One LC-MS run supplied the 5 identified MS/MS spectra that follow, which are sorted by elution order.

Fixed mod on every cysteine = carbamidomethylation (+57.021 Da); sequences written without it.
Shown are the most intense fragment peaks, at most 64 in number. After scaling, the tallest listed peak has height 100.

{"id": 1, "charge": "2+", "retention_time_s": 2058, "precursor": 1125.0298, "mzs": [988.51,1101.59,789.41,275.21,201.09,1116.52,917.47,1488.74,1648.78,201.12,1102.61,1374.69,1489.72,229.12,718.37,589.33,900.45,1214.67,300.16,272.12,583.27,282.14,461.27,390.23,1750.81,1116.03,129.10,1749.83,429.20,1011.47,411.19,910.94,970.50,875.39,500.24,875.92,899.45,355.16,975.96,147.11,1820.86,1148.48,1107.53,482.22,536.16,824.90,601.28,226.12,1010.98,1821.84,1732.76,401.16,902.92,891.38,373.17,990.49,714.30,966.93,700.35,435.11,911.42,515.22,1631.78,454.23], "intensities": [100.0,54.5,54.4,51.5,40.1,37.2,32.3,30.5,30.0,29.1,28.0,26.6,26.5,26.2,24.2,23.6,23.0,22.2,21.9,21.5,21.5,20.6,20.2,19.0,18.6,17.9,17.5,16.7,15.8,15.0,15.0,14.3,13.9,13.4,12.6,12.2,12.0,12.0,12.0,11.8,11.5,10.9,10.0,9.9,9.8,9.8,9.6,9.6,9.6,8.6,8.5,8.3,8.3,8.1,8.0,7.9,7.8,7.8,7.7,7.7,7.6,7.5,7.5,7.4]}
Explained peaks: 988.51 -> y9 | 1101.59 -> y10 | 789.41 -> y7 | 275.21 -> y2 | 201.09 -> int(AE) | 1116.52 -> precursor-17^2 | 917.47 -> y8 | 1488.74 -> y13 | 1648.78 -> y14 | 201.12 -> a2 | 229.12 -> b2 | 718.37 -> y6 | 589.33 -> y5 | 900.45 -> y8-17 | 1214.67 -> y11 | 300.16 -> b3 | 272.12 -> int(AEA) | 583.27 -> b6-18 | 282.14 -> b3-18 | 461.27 -> y4 | 390.23 -> y3 | 1116.03 -> precursor-18^2 | 129.10 -> y1-18 | 1749.83 -> y15 | 429.20 -> b4 | 1011.47 -> y18^2+i | 411.19 -> b4-18 | 910.94 -> y16^2 | 970.50 -> y9-18 | 500.24 -> b5 | 899.45 -> y8-18 | 147.11 -> y1 | 1820.86 -> y16 | 1148.48 -> b10 | 482.22 -> b5-18 | 536.16 -> int(TCNC) | 824.90 -> y14^2 | 601.28 -> b6 | 1010.98 -> y18^2 | 373.17 -> int(AEAT) | 966.93 -> y17-17^2 | 700.35 -> y6-18 | 435.11 -> int(CNC)
Peptide call: EVAEATCNCLLAQAEQADKK, 0.99
Calculated mass: 2248.0464 Da

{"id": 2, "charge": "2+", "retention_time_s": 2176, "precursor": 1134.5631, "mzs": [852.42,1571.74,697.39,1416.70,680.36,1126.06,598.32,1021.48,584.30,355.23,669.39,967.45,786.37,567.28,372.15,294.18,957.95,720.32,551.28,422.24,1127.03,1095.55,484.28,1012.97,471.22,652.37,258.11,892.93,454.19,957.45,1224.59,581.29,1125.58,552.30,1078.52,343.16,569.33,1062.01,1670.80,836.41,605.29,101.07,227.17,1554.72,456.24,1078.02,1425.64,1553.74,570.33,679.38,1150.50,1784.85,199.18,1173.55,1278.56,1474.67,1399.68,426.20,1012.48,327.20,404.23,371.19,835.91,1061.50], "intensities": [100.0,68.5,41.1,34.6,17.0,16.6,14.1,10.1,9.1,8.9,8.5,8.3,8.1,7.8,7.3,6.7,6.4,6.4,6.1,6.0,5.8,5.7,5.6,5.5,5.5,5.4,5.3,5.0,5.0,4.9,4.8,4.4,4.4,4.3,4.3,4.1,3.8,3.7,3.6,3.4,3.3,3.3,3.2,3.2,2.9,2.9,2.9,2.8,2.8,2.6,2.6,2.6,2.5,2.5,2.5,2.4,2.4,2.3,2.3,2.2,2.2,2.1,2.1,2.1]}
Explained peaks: 852.42 -> y7 | 1571.74 -> y13 | 697.39 -> b6 | 1416.70 -> b12 | 680.36 -> b6-17 | 1126.06 -> precursor-17^2 | 598.32 -> b5 | 1021.48 -> y17^2 | 355.23 -> b3 | 669.39 -> a6 | 967.45 -> y8 | 786.37 -> y13^2 | 372.15 -> int(QEN) | 294.18 -> y2 | 957.95 -> y16^2+i | 720.32 -> int(PSYEKD) | 551.28 -> y4 | 422.24 -> y3 | 1095.55 -> y9 | 484.28 -> b4 | 1012.97 -> y17-17^2 | 471.22 -> int(QENV) | 258.11 -> int(QE) | 892.93 -> y15^2 | 957.45 -> y16^2 | 1224.59 -> y10 | 581.29 -> b5-17 | 1078.52 -> y9-17 | 343.16 -> int(ENV) | 1062.01 -> b18^2+i | 1670.80 -> y14 | 836.41 -> y14^2+i | 605.29 -> int(PSYEK) | 101.07 -> immonium Q | 227.17 -> b2 | 1554.72 -> y13-17 | 1078.02 -> y18^2 | 1553.74 -> b14-17 | 570.33 -> a5 | 679.38 -> b6-18 | 1784.85 -> y15 | 199.18 -> a2 | 1474.67 -> y12 | 1399.68 -> b12-17 | 1012.48 -> y17-18^2 | 404.23 -> y3-18 | 371.19 -> int(LQE) | 835.91 -> y14^2 | 1061.50 -> b18^2
Peptide call: LLQENVPSYEKDPGFEQFK, 0.99
Calculated mass: 2267.1110 Da

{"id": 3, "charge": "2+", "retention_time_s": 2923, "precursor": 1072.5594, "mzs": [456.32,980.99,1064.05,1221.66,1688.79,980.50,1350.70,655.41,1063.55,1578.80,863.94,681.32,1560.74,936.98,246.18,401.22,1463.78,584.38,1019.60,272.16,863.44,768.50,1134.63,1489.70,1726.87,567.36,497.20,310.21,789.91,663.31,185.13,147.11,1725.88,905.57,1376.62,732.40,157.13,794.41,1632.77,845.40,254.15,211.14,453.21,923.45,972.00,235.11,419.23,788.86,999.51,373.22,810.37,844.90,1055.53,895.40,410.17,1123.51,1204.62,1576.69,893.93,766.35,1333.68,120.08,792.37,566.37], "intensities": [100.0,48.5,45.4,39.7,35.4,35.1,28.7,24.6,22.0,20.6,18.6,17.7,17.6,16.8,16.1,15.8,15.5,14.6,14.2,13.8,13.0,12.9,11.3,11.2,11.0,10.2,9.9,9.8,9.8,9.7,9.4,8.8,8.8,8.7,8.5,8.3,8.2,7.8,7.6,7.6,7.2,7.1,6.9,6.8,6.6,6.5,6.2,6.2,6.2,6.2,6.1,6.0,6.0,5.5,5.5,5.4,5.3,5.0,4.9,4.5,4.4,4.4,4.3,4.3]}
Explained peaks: 456.32 -> y4 | 980.99 -> y17^2+i | 1064.05 -> precursor-17^2 | 1221.66 -> y11 | 1688.79 -> b15 | 980.50 -> y17^2 | 1350.70 -> y12 | 655.41 -> y6 | 1063.55 -> precursor-18^2 | 1578.80 -> y14 | 863.94 -> y15^2+i | 681.32 -> b6 | 1560.74 -> b14 | 936.98 -> y16^2 | 246.18 -> y2 | 401.22 -> b4-18 | 1463.78 -> y13 | 584.38 -> y5 | 1019.60 -> y9 | 272.16 -> b3 | 863.44 -> y15^2 | 768.50 -> y7 | 1134.63 -> y10 | 1489.70 -> b13 | 1726.87 -> y15+i | 567.36 -> y5-17 | 497.20 -> int(SFFD) | 310.21 -> int(PLV) | 789.91 -> y14^2 | 663.31 -> b6-18 | 185.13 -> b2 | 147.11 -> y1 | 1725.88 -> y15 | 1376.62 -> b12 | 732.40 -> y13^2 | 157.13 -> a2 | 794.41 -> b7 | 845.40 -> b15^2+i | 254.15 -> b3-18 | 211.14 -> int(PL) | 923.45 -> b8 | 235.11 -> int(SF) | 419.23 -> b4 | 999.51 -> b18^2 | 844.90 -> b15^2 | 410.17 -> int(FFD) | 1204.62 -> y11-17 | 1333.68 -> y12-17 | 120.08 -> immonium F
Peptide call: AISFFDLESDNHLAQPLVK, 0.99
Calculated mass: 2143.0950 Da

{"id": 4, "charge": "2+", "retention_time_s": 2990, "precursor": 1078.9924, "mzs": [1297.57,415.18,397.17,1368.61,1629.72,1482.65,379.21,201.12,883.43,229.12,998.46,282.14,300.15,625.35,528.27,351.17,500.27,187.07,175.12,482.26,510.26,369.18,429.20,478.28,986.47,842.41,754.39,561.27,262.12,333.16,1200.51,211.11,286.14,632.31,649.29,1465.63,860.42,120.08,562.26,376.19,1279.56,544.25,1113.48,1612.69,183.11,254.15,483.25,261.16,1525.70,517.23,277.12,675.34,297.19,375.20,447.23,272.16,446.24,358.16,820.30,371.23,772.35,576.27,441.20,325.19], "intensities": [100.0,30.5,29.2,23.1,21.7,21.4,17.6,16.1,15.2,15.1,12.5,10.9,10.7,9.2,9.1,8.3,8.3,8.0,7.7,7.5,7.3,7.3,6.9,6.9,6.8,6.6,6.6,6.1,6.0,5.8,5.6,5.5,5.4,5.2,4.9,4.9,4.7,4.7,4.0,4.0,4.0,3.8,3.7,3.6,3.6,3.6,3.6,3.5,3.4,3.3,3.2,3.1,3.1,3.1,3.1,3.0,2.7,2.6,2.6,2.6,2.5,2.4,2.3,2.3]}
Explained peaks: 1297.57 -> y11 | 415.18 -> b4 | 397.17 -> b4-18 | 1368.61 -> y12 | 1629.72 -> y14 | 1482.65 -> y13 | 379.21 -> y3 | 201.12 -> a2 | 883.43 -> y7 | 229.12 -> b2 | 998.46 -> y8 | 282.14 -> b3-18 | 300.15 -> b3 | 625.35 -> y5 | 528.27 -> b5 | 500.27 -> a5 | 187.07 -> int(AD) | 175.12 -> y1 | 510.26 -> b5-18 | 478.28 -> y4 | 842.41 -> b8-18 | 754.39 -> y6 | 262.12 -> int(FN) | 333.16 -> int(FNA) | 1200.51 -> y10 | 211.11 -> b2-18 | 286.14 -> int(VAD) | 649.29 -> y11^2 | 1465.63 -> y13-17 | 860.42 -> b8 | 120.08 -> immonium F | 376.19 -> int(DIF) | 1279.56 -> y11-18 | 1113.48 -> y9 | 1612.69 -> y14-17 | 261.16 -> int(IF) | 277.12 -> int(EF) | 675.34 -> b6 | 375.20 -> int(IFN) | 447.23 -> int(ADIF) | 272.16 -> a3 | 446.24 -> int(IFNA) | 772.35 -> b7-17
Peptide call: EVADIFNAPSDDEEFVGFR, 0.99
Calculated mass: 2155.9698 Da

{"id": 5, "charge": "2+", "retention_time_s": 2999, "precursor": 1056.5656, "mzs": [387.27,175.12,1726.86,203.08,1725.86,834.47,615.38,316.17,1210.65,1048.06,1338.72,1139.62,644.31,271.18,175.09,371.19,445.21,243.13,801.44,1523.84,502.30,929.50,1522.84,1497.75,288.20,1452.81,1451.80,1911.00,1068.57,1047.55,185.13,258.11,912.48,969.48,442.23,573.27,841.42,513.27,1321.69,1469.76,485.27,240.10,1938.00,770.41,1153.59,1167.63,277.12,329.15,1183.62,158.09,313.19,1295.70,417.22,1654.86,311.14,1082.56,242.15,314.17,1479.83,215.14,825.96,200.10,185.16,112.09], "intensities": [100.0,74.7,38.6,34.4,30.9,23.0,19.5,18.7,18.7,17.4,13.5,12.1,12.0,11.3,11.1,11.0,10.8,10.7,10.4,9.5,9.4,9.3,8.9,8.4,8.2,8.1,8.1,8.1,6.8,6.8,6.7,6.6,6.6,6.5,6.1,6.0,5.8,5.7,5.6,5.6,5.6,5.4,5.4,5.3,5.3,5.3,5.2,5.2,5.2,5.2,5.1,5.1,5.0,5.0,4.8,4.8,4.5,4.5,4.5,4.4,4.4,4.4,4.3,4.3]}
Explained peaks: 387.27 -> y3 | 175.12 -> y1 | 1726.86 -> b16+i | 203.08 -> b2 | 1725.86 -> b16 | 834.47 -> y15^2 | 615.38 -> y5 | 316.17 -> b3 | 1210.65 -> y11-17 | 1048.06 -> precursor-17^2 | 1338.72 -> y12-17 | 1139.62 -> y10-17 | 644.31 -> b6 | 271.18 -> y2-17 | 175.09 -> a2 | 371.19 -> int(LEQ) | 445.21 -> b4 | 243.13 -> int(LE) | 801.44 -> y7 | 1523.84 -> y14-17+i | 502.30 -> y4 | 929.50 -> y8 | 1522.84 -> y14-17 | 1497.75 -> b14 | 288.20 -> y2 | 1452.81 -> y13-17+i | 1451.80 -> y13-17 | 1068.57 -> y9-17 | 1047.55 -> precursor-18^2 | 185.13 -> int(AL) | 258.11 -> int(EQ) | 912.48 -> y8-17 | 442.23 -> int(ALEQ) | 573.27 -> b5 | 485.27 -> y4-17 | 240.10 -> int(EQ-18) | 1938.00 -> b18 | 329.15 -> int(EQA) | 1183.62 -> b11 | 158.09 -> y1-17 | 313.19 -> int(QAL) | 417.22 -> a4 | 311.14 -> int(EQA-18) | 242.15 -> int(LQ) | 314.17 -> int(ALE) | 215.14 -> int(LE-28) | 825.96 -> y15-17^2 | 200.10 -> int(QA) | 112.09 -> immonium R-17
Peptide call: MALEQALQAARQGELDVLR, 0.99
Calculated mass: 2111.1157 Da

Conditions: The sample: run type: standard. Tandem mass spectra were obtained by HCD. Origin: chemical peptide synthesis.